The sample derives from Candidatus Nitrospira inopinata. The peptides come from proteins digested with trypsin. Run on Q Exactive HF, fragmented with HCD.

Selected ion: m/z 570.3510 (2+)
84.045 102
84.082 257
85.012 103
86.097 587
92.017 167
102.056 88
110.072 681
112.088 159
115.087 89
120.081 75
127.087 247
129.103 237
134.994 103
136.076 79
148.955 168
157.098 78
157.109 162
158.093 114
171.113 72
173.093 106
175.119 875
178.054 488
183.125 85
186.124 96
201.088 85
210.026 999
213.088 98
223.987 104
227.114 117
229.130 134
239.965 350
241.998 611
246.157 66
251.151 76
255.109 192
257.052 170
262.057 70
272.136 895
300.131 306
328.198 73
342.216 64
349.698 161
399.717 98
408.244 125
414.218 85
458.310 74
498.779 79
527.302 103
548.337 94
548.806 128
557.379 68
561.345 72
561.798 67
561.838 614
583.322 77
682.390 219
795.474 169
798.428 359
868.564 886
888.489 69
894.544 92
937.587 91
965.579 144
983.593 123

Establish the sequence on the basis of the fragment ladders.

Precursor record: m/z 570.3510 | charge 2+ | neutral mass 1138.687 Da.

The y-ion series, read from the C-terminus, with a start of 19.018 (water plus a proton):
y1 175.119: +156.101 = R
y2 246.157: +71.038 = A
y4 458.310: +212.153 = possibly L/I + V
y5 557.379: +99.069 = V
y? 868.564: +311.185 = a gap that this step does not resolve
y? 983.593: +115.029 = D
MH+ minus the last y ion: 156.10 = R

b ladder as read from the N-terminus, with a proton (1.007) as the base:
b2 272.136: +271.129 = possibly D + R
b? 583.322: +311.186 = a gap that this step does not resolve
b? 682.390: +99.068 = V
b? 795.474: +113.084 = L/I
b? 894.544: +99.070 = V
b? 965.579: +71.035 = A
Delta (MH+ - H2O - last b): 156.11 = R

Combined: RD[gap 311.186]VLVAR. These steps give only the mass of each gap. Mass does not tell L from I, so L stands for either.

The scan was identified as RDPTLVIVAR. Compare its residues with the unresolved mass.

311.186 Da is PTL, whose residues add up to 311.185.
Calculated mass 1138.682 Da; observed 1138.687 Da.

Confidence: 0.99
Fragment matches:
ion	m/z
b2+	272.14
y8+	868.56
y1+	175.12
parent-NH3++	561.84
immonium L/I	86.10
b6+	682.39
b2-NH3+	255.11
b7+	795.47
y1-H2O+	157.11
immonium R-NH3	112.09
b9+	965.58
y2-NH3+	229.13
y9+	983.59
y1-NH3+	158.09
internal-DP	213.09
b8+	894.54
a9+	937.59
b5+	583.32
y4+	458.31
y3-NH3+	328.20
internal-VA	171.11
parent-H2O++	561.35
y5+	557.38
y2+	246.16